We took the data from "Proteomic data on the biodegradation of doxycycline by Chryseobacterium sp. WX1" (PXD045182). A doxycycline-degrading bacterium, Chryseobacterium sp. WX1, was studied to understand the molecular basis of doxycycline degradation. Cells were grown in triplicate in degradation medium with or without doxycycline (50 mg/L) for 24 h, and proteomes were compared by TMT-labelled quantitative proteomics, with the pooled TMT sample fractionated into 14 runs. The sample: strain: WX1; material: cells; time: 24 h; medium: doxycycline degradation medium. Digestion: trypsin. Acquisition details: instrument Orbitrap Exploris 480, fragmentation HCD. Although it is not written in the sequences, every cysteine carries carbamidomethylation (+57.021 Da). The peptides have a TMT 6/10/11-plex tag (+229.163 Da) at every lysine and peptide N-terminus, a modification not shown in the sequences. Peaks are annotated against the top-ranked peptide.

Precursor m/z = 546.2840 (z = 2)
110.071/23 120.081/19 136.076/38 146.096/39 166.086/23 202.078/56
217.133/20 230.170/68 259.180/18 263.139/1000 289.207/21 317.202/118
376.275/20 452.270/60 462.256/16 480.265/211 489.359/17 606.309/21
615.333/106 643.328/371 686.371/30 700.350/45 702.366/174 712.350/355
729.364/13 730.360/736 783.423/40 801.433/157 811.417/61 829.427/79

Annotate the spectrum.
166.09 → y1 +F
263.14 → y2 +P
317.20 → b1 +S
480.27 → b2 +Y
643.33 → b3 +Y
730.36 → b4 +S
829.43 → b5 +V
462.26 → b2-H2O
712.35 → b4-H2O
811.42 → b5-H2O
289.21 → a1
452.27 → a2
615.33 → a3
702.37 → a4
801.43 → a5
120.08 → immonium F
136.08 → immonium Y
230.17 → tag ion

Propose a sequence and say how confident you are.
{"SYYSVPF": "99%"}

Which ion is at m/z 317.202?
At m/z 317.202: b1, corresponding to the first residue (S), charge 1+.